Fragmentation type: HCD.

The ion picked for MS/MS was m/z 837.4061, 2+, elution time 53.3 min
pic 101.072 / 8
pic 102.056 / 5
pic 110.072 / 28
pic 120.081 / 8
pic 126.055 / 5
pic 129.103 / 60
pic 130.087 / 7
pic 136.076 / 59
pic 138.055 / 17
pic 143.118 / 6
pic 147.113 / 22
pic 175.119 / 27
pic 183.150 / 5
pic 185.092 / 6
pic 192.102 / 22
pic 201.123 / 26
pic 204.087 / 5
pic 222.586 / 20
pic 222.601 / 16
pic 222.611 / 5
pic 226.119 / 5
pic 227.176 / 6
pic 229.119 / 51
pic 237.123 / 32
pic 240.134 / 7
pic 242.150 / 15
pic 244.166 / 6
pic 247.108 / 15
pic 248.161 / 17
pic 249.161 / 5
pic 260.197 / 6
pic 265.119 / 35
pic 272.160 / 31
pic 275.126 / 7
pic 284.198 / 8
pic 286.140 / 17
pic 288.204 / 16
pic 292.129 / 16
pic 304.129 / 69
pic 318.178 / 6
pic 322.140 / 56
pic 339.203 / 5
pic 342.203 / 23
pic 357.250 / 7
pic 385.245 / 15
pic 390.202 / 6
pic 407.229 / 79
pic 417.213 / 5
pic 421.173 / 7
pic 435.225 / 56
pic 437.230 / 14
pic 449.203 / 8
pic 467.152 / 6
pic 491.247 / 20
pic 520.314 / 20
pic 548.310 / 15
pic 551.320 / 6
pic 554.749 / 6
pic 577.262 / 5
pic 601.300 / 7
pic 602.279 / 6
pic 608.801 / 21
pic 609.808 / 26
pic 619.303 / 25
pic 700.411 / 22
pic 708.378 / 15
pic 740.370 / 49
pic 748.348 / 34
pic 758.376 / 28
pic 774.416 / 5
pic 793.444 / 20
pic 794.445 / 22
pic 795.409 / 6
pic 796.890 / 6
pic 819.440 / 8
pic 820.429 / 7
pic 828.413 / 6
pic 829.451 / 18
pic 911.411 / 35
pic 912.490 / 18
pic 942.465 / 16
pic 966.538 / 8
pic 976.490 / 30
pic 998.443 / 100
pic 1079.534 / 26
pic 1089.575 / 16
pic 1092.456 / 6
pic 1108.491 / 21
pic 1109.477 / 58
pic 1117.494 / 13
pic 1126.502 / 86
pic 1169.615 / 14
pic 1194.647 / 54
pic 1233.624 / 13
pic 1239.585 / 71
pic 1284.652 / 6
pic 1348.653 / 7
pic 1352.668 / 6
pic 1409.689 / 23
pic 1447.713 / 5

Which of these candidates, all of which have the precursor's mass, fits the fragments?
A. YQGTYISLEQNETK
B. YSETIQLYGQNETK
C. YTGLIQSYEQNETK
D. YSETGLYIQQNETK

Candidate C, YTGLIQSYEQNETK. Per candidate, the matched b and y ions number 6 for A, 4 for B, 15 for C and 4 for D.

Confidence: 99%
Assigned peaks:
101.072 → Imm-Q
102.056 → Imm-E
129.103 → y1-18
130.087 → y1-17
136.076 → Imm-Y
147.113 → y1
227.176 → internal-LI
237.123 → a2
242.150 → internal-IQ
247.108 → b2-18
248.161 → y2
265.119 → b2
272.160 → internal-TGL
284.198 → internal-GLI
304.129 → b3-18
322.140 → b3
385.245 → internal-TGLI
407.229 → a4
417.213 → b4-18
421.173 → internal-YEQ
435.225 → b4
491.247 → y4
520.314 → a5
548.310 → b5
554.749 → y9-18(2+)
601.300 → y5-18
602.279 → y5-17
619.303 → y5
748.348 → y6
911.411 → y7
998.443 → y8
1108.491 → y9-18
1109.477 → y9-17
1126.502 → y9
1239.585 → y10
1352.668 → y11
1409.689 → y12